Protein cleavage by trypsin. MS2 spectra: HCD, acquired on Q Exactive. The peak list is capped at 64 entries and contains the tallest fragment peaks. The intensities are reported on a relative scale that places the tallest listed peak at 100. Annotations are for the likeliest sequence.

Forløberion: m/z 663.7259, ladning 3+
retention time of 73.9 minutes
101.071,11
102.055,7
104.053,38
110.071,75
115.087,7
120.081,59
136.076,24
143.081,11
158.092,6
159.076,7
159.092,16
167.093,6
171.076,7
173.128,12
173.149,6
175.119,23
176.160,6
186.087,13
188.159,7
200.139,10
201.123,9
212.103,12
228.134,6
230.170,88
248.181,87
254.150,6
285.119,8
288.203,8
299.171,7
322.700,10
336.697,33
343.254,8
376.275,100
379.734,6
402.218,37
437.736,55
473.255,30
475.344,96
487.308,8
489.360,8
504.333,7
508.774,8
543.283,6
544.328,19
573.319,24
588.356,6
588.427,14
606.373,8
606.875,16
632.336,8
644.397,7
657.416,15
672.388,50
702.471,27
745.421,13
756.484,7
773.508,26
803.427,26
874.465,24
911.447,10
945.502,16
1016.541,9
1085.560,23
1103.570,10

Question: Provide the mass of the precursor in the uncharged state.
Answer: 1988.156 Da, from (m/z − 1.00728) × 3.

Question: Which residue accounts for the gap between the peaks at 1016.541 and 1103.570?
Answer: The spacing of 87.029 matches serine (S), whose residue mass is 87.032.

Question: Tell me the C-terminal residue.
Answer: Lysine, K.

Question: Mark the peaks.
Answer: 101.07 immonium Q, 104.05 immonium M, 230.17 whole tag, 299.17 internal IAN, 376.28 y1, 475.34 y2, 573.32 b3, 588.43 y3, 644.40 a4, 672.39 b4, 702.47 y4, 756.48 y5-NH3, 773.51 y5, 803.43 b5, 874.47 b6, 945.50 b7, 1016.54 b8, 1085.56 b9-H2O, 1103.57 b9

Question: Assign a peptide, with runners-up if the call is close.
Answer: (tmt)-TQNVMAAASIANIVK(tmt)
Probability: 99%
Lower-ranked matches: none in contention

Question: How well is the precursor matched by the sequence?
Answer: The calculated value is m/z 663.7238, and the resulting error is +3.2 ppm.